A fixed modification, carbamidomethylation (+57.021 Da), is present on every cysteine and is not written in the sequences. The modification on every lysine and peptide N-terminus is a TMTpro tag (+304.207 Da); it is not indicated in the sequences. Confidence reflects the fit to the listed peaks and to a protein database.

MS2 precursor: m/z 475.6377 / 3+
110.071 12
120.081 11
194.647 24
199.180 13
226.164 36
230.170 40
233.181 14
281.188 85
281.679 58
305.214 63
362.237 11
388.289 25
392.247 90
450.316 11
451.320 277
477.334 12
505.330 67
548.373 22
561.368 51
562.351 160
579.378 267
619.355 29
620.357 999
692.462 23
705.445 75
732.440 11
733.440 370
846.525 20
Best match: SIDLIQK - 0.60; alternatively SIDLLQK - 0.30; alternatively SIDILQK - 0.05
What each peak is (top candidate): 620.36 is b3, 733.44 is b4, 451.32 is y1, 579.38 is y2, 562.35 is y2-NH3, 392.25 is b1, 705.45 is a4, 505.33 is b2, 305.21 is whole tag, 281.68 is y2-NH3++, 561.37 is y2-H2O, 226.16 is y1++, 692.46 is y3, 846.53 is b5, 477.33 is a2

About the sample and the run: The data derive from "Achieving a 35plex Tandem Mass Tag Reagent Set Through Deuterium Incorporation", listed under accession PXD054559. Sample origin: Homo sapiens. The sample: material: cells. Enzymatic digestion was performed using trypsin. The peptide ions were fragmented by HCD.